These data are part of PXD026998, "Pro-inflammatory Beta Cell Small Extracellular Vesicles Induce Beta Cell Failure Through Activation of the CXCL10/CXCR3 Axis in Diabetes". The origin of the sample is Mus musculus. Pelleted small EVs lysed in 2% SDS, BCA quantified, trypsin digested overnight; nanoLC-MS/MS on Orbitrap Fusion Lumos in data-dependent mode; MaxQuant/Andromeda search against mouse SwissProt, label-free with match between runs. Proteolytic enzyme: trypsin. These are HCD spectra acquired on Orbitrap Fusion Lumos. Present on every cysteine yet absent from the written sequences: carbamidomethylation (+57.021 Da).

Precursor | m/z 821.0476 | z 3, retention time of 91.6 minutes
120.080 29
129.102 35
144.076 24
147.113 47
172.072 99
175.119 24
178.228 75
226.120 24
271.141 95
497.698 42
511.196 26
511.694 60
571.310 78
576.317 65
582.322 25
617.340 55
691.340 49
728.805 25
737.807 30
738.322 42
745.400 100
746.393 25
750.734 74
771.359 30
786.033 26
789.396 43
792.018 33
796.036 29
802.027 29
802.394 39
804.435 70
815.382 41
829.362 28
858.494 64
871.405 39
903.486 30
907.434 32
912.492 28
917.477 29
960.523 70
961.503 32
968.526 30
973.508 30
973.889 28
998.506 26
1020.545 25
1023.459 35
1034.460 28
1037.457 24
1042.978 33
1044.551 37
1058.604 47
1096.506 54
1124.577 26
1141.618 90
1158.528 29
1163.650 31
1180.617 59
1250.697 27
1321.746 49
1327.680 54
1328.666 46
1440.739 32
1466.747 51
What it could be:
  NGVGLEFNHLFGYGVLDAGAMVK plus an iron(III) ion in place of three protons (+52.911 Da), site not determined (good)
Species: Mus musculus
Neutral mass: 2460.121 Da
Annotated peaks: immonium F at 120.08; y1-18 at 129.10; a2 at 144.08; y1 at 147.11; b2 at 172.07; b3 at 271.14; b9^2+ at 511.20; y6 at 576.32; y7 at 691.34; y15^2+ at 789.40; y8 at 804.44; prec-17^3+ at 815.38; b15^2+ at 829.36; y9 at 903.49; y10 at 960.52; b20-17^2+ at 1034.46; y12 at 1180.62; y13 at 1327.68; y14 at 1440.74